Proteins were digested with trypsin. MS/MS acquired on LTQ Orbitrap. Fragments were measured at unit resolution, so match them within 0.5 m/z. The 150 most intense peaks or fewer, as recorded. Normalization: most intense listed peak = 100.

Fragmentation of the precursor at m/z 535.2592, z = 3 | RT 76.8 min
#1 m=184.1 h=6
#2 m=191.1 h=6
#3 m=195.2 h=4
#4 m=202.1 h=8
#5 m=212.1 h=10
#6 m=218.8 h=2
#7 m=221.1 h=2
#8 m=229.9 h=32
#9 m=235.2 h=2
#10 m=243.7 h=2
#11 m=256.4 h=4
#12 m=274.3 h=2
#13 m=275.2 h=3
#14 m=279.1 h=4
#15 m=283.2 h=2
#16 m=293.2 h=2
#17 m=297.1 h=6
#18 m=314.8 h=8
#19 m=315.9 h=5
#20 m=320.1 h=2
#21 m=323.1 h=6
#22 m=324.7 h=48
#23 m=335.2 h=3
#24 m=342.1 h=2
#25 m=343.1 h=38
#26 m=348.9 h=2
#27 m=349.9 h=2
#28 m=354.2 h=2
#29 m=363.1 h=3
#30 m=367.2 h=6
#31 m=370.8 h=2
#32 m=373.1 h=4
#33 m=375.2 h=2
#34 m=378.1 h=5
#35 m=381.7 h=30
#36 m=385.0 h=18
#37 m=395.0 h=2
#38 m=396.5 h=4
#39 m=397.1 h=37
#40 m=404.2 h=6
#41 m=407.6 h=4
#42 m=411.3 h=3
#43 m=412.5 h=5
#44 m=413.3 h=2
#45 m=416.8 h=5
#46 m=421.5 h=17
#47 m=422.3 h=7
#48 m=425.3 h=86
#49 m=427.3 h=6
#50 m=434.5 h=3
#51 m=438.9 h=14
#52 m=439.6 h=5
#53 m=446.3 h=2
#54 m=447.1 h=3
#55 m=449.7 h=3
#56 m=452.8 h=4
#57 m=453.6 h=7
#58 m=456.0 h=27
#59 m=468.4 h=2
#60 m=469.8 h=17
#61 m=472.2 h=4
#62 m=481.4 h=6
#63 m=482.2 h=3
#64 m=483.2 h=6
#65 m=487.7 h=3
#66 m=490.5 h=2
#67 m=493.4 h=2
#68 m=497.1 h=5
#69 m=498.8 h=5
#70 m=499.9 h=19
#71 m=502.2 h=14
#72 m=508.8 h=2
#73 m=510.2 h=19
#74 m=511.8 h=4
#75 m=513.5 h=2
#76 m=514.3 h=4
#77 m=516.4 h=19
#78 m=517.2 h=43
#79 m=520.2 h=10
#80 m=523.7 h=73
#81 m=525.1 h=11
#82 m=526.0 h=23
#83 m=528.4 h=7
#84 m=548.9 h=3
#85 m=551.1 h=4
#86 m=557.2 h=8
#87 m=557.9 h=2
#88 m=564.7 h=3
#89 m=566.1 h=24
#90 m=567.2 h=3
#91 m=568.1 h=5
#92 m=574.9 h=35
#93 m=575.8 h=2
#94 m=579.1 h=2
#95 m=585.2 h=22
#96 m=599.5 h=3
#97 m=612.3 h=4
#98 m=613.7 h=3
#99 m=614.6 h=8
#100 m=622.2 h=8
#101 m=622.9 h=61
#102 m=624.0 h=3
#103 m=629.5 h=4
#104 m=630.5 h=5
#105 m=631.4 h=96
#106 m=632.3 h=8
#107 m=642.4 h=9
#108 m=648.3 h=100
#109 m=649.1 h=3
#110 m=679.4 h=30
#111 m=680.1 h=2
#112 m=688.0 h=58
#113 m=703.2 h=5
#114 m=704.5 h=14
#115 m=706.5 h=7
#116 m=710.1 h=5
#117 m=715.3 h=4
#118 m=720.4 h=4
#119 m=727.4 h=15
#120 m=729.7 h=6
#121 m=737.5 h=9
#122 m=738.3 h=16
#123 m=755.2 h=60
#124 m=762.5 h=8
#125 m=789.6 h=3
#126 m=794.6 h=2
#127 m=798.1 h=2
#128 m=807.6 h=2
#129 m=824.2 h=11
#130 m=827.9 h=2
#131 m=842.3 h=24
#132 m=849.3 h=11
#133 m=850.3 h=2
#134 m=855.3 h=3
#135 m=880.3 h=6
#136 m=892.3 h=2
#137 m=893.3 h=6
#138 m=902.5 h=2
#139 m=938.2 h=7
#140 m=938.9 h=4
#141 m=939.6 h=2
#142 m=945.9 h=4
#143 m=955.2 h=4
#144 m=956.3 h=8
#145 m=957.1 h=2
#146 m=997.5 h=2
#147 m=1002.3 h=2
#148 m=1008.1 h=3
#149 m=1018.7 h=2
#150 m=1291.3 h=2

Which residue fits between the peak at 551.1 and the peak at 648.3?
Taking the difference yields 97.2, in agreement with proline (P), residue mass 97.1.

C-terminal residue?
Lysine [K].

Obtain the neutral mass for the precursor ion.
Applying (m/z − 1.00728) × 3 yields 1602.756 Da.

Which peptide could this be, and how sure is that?
DNIIEGISNPEM(ox)QK
Reliability: high, 99%
Not ruled out: n/a

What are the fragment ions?
y2 275.2, y4 551.1, y5 648.3, y5²⁺ 324.7, y6²⁺ 381.7, y7 849.3, y7²⁺ 425.3, y9²⁺ 510.2, y10²⁺ 574.9, y11²⁺ 631.4, y12²⁺ 688.0, b2 229.9, b3 343.1, b4 456.0, b5 585.2, b6 642.4, b7 755.2, b8 842.3, b8²⁺ 421.5, b9 956.3, b8-H2O 824.2, b9-H2O²⁺ 469.8, a5 557.2, b2-H2O or y3²⁺ 212.1, y7 iso1 850.3, b9 iso1 957.1

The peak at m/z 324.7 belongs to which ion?
m/z 324.7 is labelled y5²⁺, which refers to the last 5 residues (PEMQK), charge 2+.

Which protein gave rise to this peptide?
Spider silk-constituting element SpiCE-NMa1 (SpiCE-NMa1, A0A8X6WFD3), residues 72 to 85.

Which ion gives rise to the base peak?
You are looking at y5 at m/z 648.3, which corresponds to the last 5 residues (PEMQK), charge 1+.

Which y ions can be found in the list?
y2, y4, y5, y6, y7, y9, y10, y11 and y12.